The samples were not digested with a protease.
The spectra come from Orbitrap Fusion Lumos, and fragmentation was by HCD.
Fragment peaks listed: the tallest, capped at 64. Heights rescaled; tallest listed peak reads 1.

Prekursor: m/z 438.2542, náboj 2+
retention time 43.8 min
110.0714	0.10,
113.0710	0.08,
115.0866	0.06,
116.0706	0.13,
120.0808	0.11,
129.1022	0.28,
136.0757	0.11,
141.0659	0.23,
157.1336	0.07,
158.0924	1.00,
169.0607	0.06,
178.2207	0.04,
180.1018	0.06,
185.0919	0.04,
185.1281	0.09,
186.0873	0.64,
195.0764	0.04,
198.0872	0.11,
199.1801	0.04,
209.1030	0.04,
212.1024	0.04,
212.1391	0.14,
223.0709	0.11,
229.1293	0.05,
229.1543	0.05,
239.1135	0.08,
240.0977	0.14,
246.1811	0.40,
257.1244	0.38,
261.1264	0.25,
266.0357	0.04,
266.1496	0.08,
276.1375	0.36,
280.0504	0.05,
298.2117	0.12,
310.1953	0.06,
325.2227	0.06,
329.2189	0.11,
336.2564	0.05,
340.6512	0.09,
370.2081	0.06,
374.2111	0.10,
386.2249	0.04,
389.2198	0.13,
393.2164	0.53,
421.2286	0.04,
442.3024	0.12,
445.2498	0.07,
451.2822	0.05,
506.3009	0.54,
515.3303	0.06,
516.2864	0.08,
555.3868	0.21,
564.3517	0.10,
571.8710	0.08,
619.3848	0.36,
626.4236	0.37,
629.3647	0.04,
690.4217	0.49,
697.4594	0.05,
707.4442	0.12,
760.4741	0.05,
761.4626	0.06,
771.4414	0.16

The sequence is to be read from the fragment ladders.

For the precursor at m/z 438.2542 in charge state 2+, the neutral mass is 874.494 Da.

y ions in order from the C-terminus, measured from water plus a proton (19.018):
y2 246.1811: +227.1633 = a gap consistent with K + V
y3 393.2164: +147.0353 = M(+15.99)
y4 506.3009: +113.0845 = L/I
y5 619.3848: +113.0839 = L/I
y6 690.4217: +71.0369 = A
y7 761.4626: +71.0409 = A
The whole peptide (MH+) lies 114.04 above the last y ion, matching N

b series, N-terminal residue first, counted from a proton (1.007):
b2 186.0873: +185.0800 = a gap consistent with A + N, or G + Q
b3 257.1244: +71.0371 = A
b4 370.2081: +113.0837 = L/I

Together the steps give NAALLM[Oxidation]{227.1633}, with each open stretch written as its mass. Any L could be I.

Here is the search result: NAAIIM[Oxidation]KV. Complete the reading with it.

227.1633 = KV (calculated 227.163)
Calculated mass 874.495 Da; observed 874.494 Da.

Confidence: 0.99
Identified fragments: {"y2": 246.1811, "y3": 393.2164, "y4": 506.3009, "y5": 619.3848, "y5²⁺": 310.1953, "y6": 690.4217, "y7": 761.4626, "b2": 186.0873, "b3": 257.1244, "b4": 370.2081, "y2-NH3": 229.1543, "y3-CH4SO": 329.2189, "y4-CH4SO": 442.3024, "y5-CH4SO": 555.3868, "y6-CH4SO": 626.4236, "y7-CH4SO": 697.4594, "b2-NH3": 169.0607, "b3-H2O": 239.1135, "b3-NH3": 240.0977, "a2": 158.0924, "a3": 229.1293, "internal AI-CO": 157.1336, "internal AI": 185.1281, "internal IM[Oxidation]": 261.1264, "internal M[Oxidation]K": 276.1375, "internal AII": 298.2117, "internal IIM[Oxidation]": 374.2111, "internal IM[Oxidation]K": 389.2198, "internal AIIM[Oxidation]": 445.2498}